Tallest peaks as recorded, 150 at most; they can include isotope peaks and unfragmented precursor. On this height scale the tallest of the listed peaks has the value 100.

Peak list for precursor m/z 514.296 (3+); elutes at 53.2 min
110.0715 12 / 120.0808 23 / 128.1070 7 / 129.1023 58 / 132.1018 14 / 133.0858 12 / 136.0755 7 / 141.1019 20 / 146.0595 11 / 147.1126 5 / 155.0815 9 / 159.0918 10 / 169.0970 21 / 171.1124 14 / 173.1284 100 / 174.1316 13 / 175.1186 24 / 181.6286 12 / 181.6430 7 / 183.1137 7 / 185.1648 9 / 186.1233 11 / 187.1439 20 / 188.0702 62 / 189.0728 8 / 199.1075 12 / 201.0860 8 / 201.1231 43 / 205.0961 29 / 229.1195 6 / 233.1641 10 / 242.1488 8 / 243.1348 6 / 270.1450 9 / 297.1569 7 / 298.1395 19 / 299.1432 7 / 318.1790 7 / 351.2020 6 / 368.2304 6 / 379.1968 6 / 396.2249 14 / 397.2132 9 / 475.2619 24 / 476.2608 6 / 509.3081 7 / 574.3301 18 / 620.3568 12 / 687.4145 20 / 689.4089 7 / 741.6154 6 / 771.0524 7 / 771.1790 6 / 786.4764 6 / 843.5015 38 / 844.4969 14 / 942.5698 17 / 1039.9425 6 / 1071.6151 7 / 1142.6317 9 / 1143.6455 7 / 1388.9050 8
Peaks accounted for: 173.1284 = a2, 174.1316 = a2+i, 175.1186 = y1, 183.1137 = b2-H2O, 201.1231 = b2, 270.1450 = int(TPA), 298.1395 = int(PAE), 299.1432 = int(PAE)+i, 475.2619 = y4, 476.2608 = y4+i, 574.3301 = y5, 620.3568 = y12²⁺, 687.4145 = y6, 786.4764 = y7, 843.5015 = y8, 942.5698 = y9, 1071.6151 = y10
Ranking:
* SITPAEVGVLVGKDR, high, 99%
Modifications: none; Elemental formula: C67H117N19O22; Calculated monoisotopic mass: 1539.8621 Da; Share of listed intensity explained: 40%; Protein match: Profilin-1 (Pfn1, P62962); Location: 42-56; Residues whose order the peaks leave open: S1-I2, P4-A5, G12-D14

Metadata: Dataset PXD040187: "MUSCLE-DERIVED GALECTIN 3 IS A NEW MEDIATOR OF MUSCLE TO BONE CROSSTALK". The sample derives from Mus musculus. Proteolytic enzyme: trypsin. Acquisition instrument: Q Exactive.